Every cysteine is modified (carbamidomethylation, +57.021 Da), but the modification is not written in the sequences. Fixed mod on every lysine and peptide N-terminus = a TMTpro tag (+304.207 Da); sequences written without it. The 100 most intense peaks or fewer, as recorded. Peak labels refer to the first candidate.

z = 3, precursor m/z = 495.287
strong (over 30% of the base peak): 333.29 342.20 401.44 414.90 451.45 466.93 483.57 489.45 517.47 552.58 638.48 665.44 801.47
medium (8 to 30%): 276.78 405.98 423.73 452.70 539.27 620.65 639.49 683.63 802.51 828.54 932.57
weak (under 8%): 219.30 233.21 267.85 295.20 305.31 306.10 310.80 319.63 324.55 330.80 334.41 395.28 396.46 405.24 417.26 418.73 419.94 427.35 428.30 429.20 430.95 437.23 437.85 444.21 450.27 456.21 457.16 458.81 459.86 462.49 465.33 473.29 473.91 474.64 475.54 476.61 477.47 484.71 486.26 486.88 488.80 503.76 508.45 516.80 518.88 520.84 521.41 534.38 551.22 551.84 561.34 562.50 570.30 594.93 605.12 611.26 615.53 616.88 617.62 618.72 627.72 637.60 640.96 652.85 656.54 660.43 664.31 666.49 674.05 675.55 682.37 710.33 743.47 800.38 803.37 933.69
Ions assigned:
276.78,y_2^2
401.44,b_4^2
423.73,y_4^2
451.45,y_1
466.93,b_5^2
489.45,precursor-H2O^3
521.41,b_2-H2O
539.27,b_2
552.58,y_2
620.65,b_3-H2O
638.48,b_3
639.49,b_3 M+1
683.63,y_3
801.47,b_4
802.51,b_4 M+1
828.54,y_4-H2O
932.57,b_5
933.69,b_5 M+1
Peptide call: FSVYMTK, 99%
Molecular formula: C57[13C]14H112N10[15N]4O17S
Monoisotopic mass: 1482.8402 Da
Share of listed intensity explained: 55%
Protein's organism: Mus musculus
Precursor neutral mass: 1482.839 Da
Specificity: one end was not made by the enzyme

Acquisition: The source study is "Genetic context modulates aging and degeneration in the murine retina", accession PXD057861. Sample: Mus musculus. Recorded for this sample: material: retina; mixed conditions: nine mouse strains at 4, 12 and 18 months, both sexes, plus pooled carrier channel. The sample was digested using trypsin. Setup: Orbitrap Eclipse, CID. Fragments were measured at unit resolution, so match them within 0.5 m/z.